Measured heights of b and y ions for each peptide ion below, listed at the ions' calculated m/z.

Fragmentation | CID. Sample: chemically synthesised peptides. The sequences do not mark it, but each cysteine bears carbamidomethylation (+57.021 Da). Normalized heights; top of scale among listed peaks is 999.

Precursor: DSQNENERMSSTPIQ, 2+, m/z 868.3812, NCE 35
357.213	400	y3
458.261	80	y4
545.293	30	y5
574.210	20	b5
596.238	10	b10++
632.325	40	y6
688.253	10	b6
690.278	10	b12++
703.322	10	y12++
738.805	30	b13++
763.365	50	y7
767.352	20	y13++
795.347	180	b14++
810.868	100	y14++
817.296	40	b7
919.467	60	y8
973.397	50	b8
1048.509	30	y9
1104.438	110	b9
1162.552	40	y10
1191.469	170	b10
1278.501	140	b11
1291.595	20	y11
1379.549	999	b12
1405.638	20	y12
1589.686	60	b14

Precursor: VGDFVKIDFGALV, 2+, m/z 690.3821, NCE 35
231.170	110	y2
272.124	20	b3
359.229	30	y4
419.193	100	b4
506.297	70	y5
518.261	260	b5
539.782	10	b10++
554.824	50	y10++
575.301	569	b11++
621.324	40	y6
631.843	999	b12++
640.848	20	y12++
646.356	120	b6
734.408	50	y7
759.440	120	b7
862.503	220	y8
874.467	120	b8
961.572	90	y9
1021.535	180	b9
1078.557	40	b10
1108.640	20	y10
1149.594	799	b11
1262.678	30	b12

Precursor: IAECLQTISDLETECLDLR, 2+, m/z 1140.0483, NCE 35
403.230	40	y3
474.202	40	b4
516.314	30	y4
587.286	40	b5
676.345	230	y5
715.344	70	b6
782.880	10	y13++
805.387	140	y6
816.392	60	b7
906.435	360	y7
929.476	150	b8
983.466	20	y16++
1016.508	20	b9
1035.478	260	y8
1047.988	10	y17++
1148.562	100	y9
1244.619	50	b11
1263.589	200	y10
1350.621	999	y11
1373.662	60	b12
1463.705	170	y12
1474.709	20	b13
1564.752	210	y13
1603.752	40	b14
1692.811	70	y14
1763.783	10	b15
1805.895	20	y15
1876.867	10	b16
1991.894	30	b17

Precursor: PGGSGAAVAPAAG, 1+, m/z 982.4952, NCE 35
299.135	30	b4
315.166	30	y4
356.156	10	b5
386.203	50	y5
427.194	71	b6
498.231	172	b7
556.309	20	y7
597.299	504	b8
668.336	999	b9
765.389	61	b10
828.421	20	y11
836.426	212	b11
907.463	525	b12

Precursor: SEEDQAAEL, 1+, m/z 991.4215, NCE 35
346.124	20	b3
461.151	40	b4
531.277	50	y5
589.210	50	b5
646.304	30	y6
660.247	210	b6
731.284	400	b7
775.347	40	y7
860.327	999	b8

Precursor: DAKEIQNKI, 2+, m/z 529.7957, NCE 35
187.071	30	b2
251.653	10	y4++
260.197	60	y2
315.166	50	b3
374.240	110	y3
436.764	460	y7++
444.209	170	b4
464.248	120	b8++
472.282	999	y8++
502.298	120	y4
557.293	220	b5
615.382	220	y5
685.352	170	b6
744.425	320	y6
799.394	120	b7
872.520	40	y7
927.489	120	b8

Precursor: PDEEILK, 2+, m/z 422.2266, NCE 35
147.113	230	y1
213.087	260	b2
260.197	140	y2
342.130	130	b3
373.281	180	y3
471.172	240	b4
502.324	110	y4
584.256	280	b5
631.366	689	y5
697.340	170	b6
746.393	999	y6

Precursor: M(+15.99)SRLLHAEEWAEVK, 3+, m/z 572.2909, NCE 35
223.634	20	y4++
235.075	10	b2
246.181	190	y2
375.224	20	y3
377.705	270	b6++
381.195	50	y6++
391.176	30	b3
413.224	160	b7++
445.716	30	y7++
446.261	50	y4
477.745	120	b8++
481.235	40	y8++
504.260	30	b4
542.266	270	b9++
549.764	110	y9++
606.306	50	y10++
617.344	190	b5
632.340	110	y5
635.306	150	b10++
662.848	20	y11++
670.824	250	b11++
735.346	999	b12++
740.899	10	y12++
754.403	100	b6
761.383	130	y6
784.415	20	y13++
784.880	140	b13++
825.440	40	b7
890.425	160	y7
954.483	20	b8
961.463	200	y8
1083.525	30	b9
1098.521	10	y9

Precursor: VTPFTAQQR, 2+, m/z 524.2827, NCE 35
175.119	20	y1
201.123	140	b2
302.164	220	y5++
303.178	40	y2
424.225	999	y7++
431.236	30	y3
502.273	60	y4
847.442	330	y7
873.446	10	b8

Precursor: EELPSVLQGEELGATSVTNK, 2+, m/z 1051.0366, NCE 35
362.203	40	y3
372.177	10	b3
461.272	20	y4
548.304	70	y5
649.352	100	y6
655.330	40	b6
720.389	50	y7
768.414	50	b7
777.410	220	y8
865.452	999	y17++
890.494	100	y9
896.472	70	b8
921.994	330	y18++
953.494	50	b9
986.515	20	y19++
1019.537	130	y10
1082.536	30	b10
1148.579	50	y11
1205.601	330	y12
1211.579	40	b11
1324.663	70	b12
1333.659	170	y13
1381.685	30	b13
1446.743	320	y14
1452.722	40	b14
1545.812	30	y15
1553.769	30	b15
1632.844	20	y16
1729.897	40	y17
1739.870	40	b17
1840.917	10	b18

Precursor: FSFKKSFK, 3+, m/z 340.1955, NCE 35
147.113	30	y1
191.110	20	y3++
235.108	140	b2
255.158	60	y4++
294.181	30	y2
319.205	90	y5++
319.687	20	b5++
363.203	30	b6++
381.213	110	y3
382.176	20	b3
392.739	609	y6++
436.737	999	b7++
509.308	40	y4
510.271	20	b4
637.403	20	y5
638.366	40	b5

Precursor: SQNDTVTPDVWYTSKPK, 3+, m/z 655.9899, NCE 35
216.098	50	b2
445.168	20	b4
546.215	20	b5
560.340	10	y5
610.819	40	y10++
645.284	110	b6
661.343	30	y11++
710.877	110	y12++
723.404	20	y6
761.401	160	y13++
818.914	180	y14++
875.936	999	y15++
909.483	10	y7

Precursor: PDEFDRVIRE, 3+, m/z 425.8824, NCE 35
213.087	60	b2
336.711	290	y5++
342.130	20	b3
380.667	40	b6++
394.225	40	y6++
417.246	30	y3
467.759	140	y7++
516.314	50	y4
532.280	549	y8++
589.794	999	y9++
604.225	50	b5